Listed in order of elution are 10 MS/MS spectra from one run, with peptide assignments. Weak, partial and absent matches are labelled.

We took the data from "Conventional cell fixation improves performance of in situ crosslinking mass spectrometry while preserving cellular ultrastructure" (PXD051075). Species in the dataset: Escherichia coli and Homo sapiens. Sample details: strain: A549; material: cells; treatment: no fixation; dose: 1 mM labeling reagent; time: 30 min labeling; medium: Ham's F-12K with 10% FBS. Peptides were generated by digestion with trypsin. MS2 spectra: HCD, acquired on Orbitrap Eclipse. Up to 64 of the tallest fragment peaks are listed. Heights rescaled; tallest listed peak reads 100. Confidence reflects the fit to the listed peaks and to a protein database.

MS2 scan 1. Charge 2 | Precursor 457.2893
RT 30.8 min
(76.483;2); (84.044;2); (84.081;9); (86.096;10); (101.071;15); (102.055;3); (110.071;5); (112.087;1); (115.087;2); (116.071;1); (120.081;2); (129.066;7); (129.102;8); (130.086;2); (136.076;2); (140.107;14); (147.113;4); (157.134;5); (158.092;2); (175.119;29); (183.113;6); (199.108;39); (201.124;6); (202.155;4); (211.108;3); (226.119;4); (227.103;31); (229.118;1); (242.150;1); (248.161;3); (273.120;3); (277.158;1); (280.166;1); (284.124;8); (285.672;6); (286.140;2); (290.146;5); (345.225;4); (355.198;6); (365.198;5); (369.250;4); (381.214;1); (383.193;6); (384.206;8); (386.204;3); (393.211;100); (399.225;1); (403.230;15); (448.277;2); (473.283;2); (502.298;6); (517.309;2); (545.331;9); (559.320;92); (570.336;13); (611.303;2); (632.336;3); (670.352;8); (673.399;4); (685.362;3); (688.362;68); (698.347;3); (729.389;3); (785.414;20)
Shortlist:
* K[+56.0262]K[+56.0262]PTVTK: uncertain
Matched peaks:
immonium K-NH3: 84.081
y1-H2O: 129.102
y1-NH3: 130.086
y1: 147.113
a1: 157.134
y2: 248.161
b2: 369.250
y4: 448.277
y5: 545.331

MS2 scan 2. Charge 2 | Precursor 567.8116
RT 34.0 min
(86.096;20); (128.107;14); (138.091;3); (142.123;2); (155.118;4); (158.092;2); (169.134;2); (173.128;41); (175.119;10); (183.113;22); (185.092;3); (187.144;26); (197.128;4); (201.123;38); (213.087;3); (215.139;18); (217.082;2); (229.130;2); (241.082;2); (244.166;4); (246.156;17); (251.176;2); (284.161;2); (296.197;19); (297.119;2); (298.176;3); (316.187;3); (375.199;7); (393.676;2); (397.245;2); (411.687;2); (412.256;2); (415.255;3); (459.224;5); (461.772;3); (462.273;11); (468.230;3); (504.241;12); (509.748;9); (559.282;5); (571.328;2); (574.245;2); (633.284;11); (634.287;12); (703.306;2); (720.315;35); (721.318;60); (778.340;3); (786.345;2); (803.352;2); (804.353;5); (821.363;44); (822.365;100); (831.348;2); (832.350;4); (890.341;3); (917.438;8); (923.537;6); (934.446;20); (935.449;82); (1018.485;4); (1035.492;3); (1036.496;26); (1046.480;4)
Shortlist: no confident match

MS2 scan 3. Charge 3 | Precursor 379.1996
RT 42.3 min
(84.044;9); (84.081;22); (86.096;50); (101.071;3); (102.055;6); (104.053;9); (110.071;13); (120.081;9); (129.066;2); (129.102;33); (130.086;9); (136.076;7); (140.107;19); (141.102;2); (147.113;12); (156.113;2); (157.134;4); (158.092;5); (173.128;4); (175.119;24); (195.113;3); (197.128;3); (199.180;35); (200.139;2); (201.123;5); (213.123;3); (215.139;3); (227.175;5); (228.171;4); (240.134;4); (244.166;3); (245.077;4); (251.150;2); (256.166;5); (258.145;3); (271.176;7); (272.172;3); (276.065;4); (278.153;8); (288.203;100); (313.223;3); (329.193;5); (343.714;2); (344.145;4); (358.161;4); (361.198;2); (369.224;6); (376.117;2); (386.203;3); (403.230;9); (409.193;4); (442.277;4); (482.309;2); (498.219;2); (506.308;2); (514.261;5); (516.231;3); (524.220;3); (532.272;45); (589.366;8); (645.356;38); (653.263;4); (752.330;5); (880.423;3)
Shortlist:
* AK[+56.0262]KVEDMMK: outside chance
Matched peaks:
immonium E-H2O: 84.044
immonium K-NH3: 84.081
immonium E: 102.055
immonium M: 104.053
y1-H2O: 129.102
y1-NH3: 130.086
y1: 147.113
a2: 228.171
b2: 256.166
y2: 278.153
y3: 409.193
y4: 524.220
y5: 653.263
y6: 752.330
y7: 880.423

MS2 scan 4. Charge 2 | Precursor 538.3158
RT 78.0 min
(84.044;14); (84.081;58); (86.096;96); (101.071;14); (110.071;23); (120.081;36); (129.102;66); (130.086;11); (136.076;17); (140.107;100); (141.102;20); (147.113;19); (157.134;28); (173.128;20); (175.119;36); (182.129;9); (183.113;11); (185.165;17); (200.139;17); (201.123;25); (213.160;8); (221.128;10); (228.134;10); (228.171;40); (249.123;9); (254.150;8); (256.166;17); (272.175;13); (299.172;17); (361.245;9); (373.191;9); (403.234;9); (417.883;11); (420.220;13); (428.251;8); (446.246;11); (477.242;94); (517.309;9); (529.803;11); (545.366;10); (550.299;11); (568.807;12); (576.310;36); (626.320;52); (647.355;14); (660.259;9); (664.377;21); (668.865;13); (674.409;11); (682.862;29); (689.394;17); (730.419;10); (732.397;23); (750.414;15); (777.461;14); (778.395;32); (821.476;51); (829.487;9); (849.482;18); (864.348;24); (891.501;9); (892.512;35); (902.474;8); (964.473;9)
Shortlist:
* K[+56.0262]NIFTGK[+56.0262]R: favoured
Matched peaks:
immonium L/I: 86.096
immonium F: 120.081
a1: 157.134
y1: 175.119
b2: 299.172
y4: 517.309
parent-NH3^2: 529.803
y5-NH3: 647.355
y5: 664.377
y6: 777.461
y7: 891.501

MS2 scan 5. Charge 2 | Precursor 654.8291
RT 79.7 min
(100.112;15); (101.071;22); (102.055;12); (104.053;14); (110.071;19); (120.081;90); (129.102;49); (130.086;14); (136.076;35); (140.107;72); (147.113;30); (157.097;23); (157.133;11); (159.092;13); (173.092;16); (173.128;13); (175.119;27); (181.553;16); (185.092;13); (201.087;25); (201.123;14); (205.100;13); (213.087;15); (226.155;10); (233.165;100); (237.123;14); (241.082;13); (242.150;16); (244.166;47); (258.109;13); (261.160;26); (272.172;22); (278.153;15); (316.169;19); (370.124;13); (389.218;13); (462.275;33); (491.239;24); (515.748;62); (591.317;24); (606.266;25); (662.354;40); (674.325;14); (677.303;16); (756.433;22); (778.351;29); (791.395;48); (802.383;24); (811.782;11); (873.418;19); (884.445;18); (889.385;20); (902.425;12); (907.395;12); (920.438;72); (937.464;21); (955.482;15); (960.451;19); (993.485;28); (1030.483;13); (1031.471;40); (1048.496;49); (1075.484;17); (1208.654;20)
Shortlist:
* FLQEEAEK[+56.0262]MK: probable
Matched peaks:
immonium Q: 101.071
immonium E: 102.055
immonium M: 104.053
immonium F: 120.081
y1-H2O: 129.102
y1-NH3: 130.086
y1: 147.113
internal-EA-CO: 173.092
internal-EA: 201.087
a2: 233.165
internal-LQ: 242.150
internal-QE: 258.109
b2: 261.160
y2: 278.153
internal-K[+56.0262]M: 316.169
b3: 389.218
y3: 462.275
y8-H2O^2: 515.748
y4: 591.317
y5: 662.354
y6: 791.395
y7-H2O: 902.425
y7: 920.438
y8-H2O: 1030.483
y8-NH3: 1031.471
y8: 1048.496

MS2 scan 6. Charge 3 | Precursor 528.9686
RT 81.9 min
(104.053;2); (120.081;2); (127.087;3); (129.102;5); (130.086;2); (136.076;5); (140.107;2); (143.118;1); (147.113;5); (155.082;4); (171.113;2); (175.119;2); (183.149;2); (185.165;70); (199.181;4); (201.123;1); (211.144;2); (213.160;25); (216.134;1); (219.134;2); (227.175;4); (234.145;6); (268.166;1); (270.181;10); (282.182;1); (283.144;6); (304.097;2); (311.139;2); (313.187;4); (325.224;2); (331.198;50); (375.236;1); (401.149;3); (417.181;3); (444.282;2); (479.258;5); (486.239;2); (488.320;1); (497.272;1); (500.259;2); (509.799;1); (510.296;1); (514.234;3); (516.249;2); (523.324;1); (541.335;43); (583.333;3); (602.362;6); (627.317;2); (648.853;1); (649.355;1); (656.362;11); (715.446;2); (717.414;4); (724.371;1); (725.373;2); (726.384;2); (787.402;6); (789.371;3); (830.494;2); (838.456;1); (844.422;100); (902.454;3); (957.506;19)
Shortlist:
* NK[+56.0262]PTKNMINIISR: outside chance
* NKPTK[+56.0262]NMINIISR: outside chance
Matched peaks (top candidate):
immonium M: 104.053
y1: 175.119
b5^2: 313.187
y3: 375.236
b4-H2O: 479.258
y4: 488.320
b4: 497.272
y5: 602.362
y6: 715.446

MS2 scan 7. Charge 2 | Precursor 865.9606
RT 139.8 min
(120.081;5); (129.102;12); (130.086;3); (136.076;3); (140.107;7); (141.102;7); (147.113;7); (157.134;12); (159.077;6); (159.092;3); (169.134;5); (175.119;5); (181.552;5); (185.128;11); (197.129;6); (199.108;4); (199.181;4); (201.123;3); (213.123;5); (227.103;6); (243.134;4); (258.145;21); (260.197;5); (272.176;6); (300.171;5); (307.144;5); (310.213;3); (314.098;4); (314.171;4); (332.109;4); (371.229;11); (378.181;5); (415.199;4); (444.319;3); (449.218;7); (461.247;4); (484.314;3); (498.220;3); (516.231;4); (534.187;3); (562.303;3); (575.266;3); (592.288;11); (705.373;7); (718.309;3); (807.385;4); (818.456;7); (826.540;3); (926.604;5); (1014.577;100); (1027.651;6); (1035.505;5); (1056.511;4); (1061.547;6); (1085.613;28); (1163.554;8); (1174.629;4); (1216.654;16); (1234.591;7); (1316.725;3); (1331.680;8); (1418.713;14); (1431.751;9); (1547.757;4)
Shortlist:
* LWDC[+57.0215]ETGK[+56.0262]QLALLK: uncertain
Matched peaks:
y1-H2O: 129.102
y1-NH3: 130.086
y1: 147.113
immonium W: 159.092
y2: 260.197
a2: 272.176
b2: 300.171
b3: 415.199
y4: 444.319
y8: 926.604
y9: 1027.651
y11: 1316.725
y12: 1431.751

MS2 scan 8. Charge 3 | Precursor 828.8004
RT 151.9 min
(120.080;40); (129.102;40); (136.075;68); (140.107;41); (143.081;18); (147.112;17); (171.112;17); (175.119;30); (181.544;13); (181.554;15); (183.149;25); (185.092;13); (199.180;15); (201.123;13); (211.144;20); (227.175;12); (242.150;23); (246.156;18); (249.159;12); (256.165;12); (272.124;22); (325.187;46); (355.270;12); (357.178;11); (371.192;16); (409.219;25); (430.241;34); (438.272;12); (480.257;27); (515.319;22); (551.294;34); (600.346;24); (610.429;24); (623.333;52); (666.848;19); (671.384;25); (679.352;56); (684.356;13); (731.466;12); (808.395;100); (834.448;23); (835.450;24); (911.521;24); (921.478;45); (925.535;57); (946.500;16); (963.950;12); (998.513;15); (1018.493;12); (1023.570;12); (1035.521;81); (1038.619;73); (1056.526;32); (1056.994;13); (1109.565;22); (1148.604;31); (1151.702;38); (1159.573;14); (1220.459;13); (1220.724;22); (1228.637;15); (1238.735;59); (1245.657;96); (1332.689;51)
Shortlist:
* KIIAK[+56.0262]GEELLSPLNLEQAAYAR with an M+1 precursor: probable
Matched peaks:
immonium Y: 136.075
internal-AA: 143.081
y1: 175.119
internal-PL-CO: 183.149
internal-SP: 185.092
internal-II-CO: 199.180
internal-LS: 201.123
internal-PL: 211.144
internal-II: 227.175
internal-K[+56.0262]G: 242.150
y2: 246.156
internal-AK[+56.0262]: 256.165
internal-PLN: 325.187
b3: 355.270
internal-NLE: 357.178
internal-K[+56.0262]GE: 371.192
y3: 409.219
internal-PLNL: 438.272
y4: 480.257
y5: 551.294
b5: 610.429
y11^2: 623.333
y12^2: 666.848
y6: 679.352
y7: 808.395
y15-H2O^2: 835.450
y8: 921.478
b8: 925.535
y9-NH3: 1018.493
y9: 1035.521
b9: 1038.619
y10: 1148.604
b10: 1151.702
b11-H2O: 1220.724
y11-NH3: 1228.637
b11: 1238.735
y11: 1245.657
y12: 1332.689

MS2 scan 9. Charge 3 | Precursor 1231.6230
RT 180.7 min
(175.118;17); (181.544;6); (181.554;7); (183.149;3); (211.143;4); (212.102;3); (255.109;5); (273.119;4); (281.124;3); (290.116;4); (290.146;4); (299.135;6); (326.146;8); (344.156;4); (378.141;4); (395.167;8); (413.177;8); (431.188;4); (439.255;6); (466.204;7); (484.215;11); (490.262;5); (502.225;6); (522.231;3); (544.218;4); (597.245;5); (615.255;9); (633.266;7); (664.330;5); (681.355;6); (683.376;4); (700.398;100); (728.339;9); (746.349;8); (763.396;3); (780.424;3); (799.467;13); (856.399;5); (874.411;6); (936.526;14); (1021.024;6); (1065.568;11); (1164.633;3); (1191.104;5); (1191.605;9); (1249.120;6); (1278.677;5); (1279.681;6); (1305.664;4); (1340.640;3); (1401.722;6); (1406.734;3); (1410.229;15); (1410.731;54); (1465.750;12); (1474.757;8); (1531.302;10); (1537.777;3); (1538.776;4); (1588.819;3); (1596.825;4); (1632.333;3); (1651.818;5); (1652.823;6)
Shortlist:
* AGGSASAMLQPLLDNQVGFK[+56.0262]NMQNVEHVPLSLDR: favoured
Matched peaks:
y1: 175.118
internal-PL-CO: 183.149
internal-PL: 211.143
b4-H2O: 255.109
b4: 273.119
internal-SAM: 290.116
y2: 290.146
b5-H2O: 326.146
b5: 344.156
b6-H2O: 413.177
b6: 431.188
internal-PLLD: 439.255
b7-H2O: 484.215
y4: 490.262
b7: 502.225
b8-H2O: 615.255
b8: 633.266
internal-PLLDNQ: 681.355
y6-NH3: 683.376
y6: 700.398
b9-H2O: 728.339
b9: 746.349
y7: 799.467
b10-H2O: 856.399
b10: 874.411
y8: 936.526
y9: 1065.568
y10: 1164.633
y20^2: 1191.104
y20^2 iso1: 1191.605
y11: 1278.677
y11 iso1: 1279.681
y24-NH3^2: 1401.722
y12: 1406.734
y24^2: 1410.229
y25-NH3^2: 1465.750
y13: 1537.777
y13 iso1: 1538.776
y14: 1651.818
y14 iso1: 1652.823

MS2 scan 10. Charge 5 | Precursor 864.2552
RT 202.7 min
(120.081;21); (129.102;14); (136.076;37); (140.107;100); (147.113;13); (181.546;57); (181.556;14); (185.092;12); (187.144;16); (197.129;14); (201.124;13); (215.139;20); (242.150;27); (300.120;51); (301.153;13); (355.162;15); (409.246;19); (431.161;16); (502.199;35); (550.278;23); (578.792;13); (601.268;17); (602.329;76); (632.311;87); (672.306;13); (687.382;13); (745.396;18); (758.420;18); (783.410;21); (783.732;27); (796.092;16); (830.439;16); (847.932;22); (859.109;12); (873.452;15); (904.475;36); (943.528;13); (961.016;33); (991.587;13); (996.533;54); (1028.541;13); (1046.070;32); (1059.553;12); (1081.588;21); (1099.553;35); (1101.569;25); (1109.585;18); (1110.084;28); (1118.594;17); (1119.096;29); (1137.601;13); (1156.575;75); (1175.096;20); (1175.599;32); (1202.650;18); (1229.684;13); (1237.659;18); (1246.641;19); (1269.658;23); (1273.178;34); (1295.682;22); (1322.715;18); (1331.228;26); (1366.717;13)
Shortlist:
* LTLYDIAHTPGVAADLSHIETK[+56.0262]AAVK[+56.0262]GYLGPEQLPDC[+57.0215]LK: uncertain
Matched peaks:
y1-H2O: 129.102
immonium Y: 136.076
y1: 147.113
a2: 187.144
b2-H2O: 197.129
b2: 215.139
internal-VAA: 242.150
internal-PEQ: 355.162
y9^2: 550.278
y10^2: 578.792
y5: 632.311
y6: 745.396
y7: 873.452
b26^3: 943.528
b9: 1028.541
b20^2: 1059.553
y9: 1099.553
b21^2: 1110.084
y10: 1156.575
b23^2: 1237.659
y11: 1269.658
b24^2: 1273.178
b25^2: 1322.715